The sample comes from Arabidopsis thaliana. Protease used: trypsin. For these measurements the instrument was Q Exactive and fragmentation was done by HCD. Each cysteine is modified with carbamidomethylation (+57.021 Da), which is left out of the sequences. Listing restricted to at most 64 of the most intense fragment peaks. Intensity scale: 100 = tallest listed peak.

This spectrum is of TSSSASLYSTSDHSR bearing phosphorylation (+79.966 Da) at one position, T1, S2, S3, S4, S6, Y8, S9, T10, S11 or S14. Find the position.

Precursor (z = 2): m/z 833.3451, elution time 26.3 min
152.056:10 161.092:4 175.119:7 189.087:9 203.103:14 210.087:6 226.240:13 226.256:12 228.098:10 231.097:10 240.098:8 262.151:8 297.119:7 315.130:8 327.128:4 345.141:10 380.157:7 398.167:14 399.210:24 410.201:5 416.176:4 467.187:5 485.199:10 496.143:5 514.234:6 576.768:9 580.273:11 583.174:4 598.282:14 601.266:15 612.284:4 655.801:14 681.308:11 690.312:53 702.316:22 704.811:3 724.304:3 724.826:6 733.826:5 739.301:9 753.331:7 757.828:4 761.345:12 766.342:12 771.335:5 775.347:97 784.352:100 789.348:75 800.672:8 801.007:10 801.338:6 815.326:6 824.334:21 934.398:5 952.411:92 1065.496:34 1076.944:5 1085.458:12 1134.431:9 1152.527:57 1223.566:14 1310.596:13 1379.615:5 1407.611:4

Result: site S3, TSS[+79.9663]SASLYSTSDHSR. S3, not S2, is consistent with b2 at 189.087 and y13++ at 739.301. Putting the modification on S3 matches y12++ at 655.801 and y12 at 1310.596; putting it on S4 does not. A modification at S3 accounts for b2 at 189.087 and y13++ at 739.301, whereas one at T1 does not.

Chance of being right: 99%
Peak identities:
m/z 784.352: prec-H3PO4++
m/z 952.411: y8
m/z 789.348: y7
m/z 1152.527: y10
m/z 690.312: y13-H3PO4++
m/z 1065.496: y9
m/z 399.210: y3
m/z 702.316: y6
m/z 824.334: prec-H2O++
m/z 601.266: y5
m/z 1223.566: y11
m/z 655.801: y12++
m/z 1310.596: y12
m/z 345.141: b4-H3PO4
m/z 189.087: b2
m/z 739.301: y13++
m/z 1134.431: b11-H2O
m/z 576.768: y10++
m/z 262.151: y2
m/z 175.119: y1
m/z 514.234: y4
m/z 496.143: b5-H2O
m/z 733.826: y14-H3PO4++
m/z 934.398: y8-H2O
m/z 1379.615: y13-H3PO4
m/z 771.335: y7-H2O
m/z 583.174: b6-H2O
m/z 161.092: a2
m/z 612.284: y11++
m/z 416.176: b5-H3PO4